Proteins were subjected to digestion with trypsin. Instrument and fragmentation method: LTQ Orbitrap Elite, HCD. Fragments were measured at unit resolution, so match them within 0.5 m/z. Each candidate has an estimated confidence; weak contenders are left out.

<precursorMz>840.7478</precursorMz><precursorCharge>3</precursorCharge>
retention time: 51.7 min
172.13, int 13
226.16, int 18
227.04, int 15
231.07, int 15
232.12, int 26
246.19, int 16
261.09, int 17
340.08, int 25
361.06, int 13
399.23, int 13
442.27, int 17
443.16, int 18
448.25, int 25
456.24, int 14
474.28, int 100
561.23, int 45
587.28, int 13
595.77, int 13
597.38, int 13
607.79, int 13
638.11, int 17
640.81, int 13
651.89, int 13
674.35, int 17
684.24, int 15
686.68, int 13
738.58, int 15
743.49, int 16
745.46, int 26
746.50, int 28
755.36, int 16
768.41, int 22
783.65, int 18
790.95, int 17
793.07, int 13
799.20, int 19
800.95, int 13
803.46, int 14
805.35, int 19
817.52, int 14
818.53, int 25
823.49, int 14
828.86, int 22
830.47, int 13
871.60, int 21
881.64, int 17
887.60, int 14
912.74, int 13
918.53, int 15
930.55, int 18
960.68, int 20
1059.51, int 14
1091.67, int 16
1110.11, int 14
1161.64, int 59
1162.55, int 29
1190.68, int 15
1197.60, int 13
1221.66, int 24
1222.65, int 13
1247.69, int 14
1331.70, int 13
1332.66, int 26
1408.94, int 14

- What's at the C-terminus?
  Arginine, symbol R.

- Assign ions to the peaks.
  232.12: y2 +GR | 448.25: y4 +TD | 561.23: y5 +I | 674.35: y6 +L | 745.46: y7 +A | 1161.64: y11 | 638.11: y12++ +L | 1331.70: y13 +G | 261.09: b2 +EM | 746.50: b7 | 817.52: b8 +A | 930.55: b9 +I | 443.16: b4-H2O | 1162.55: y11 13C

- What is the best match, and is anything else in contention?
  EMLSPTSAIAGMGLDSDVALITDGR
Confidence in the match: confident, 99%
Alternatives: -

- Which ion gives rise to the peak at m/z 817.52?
  m/z 817.52 is due to b8, that is, the first 8 residues (EMLSPTSA), charge 1+.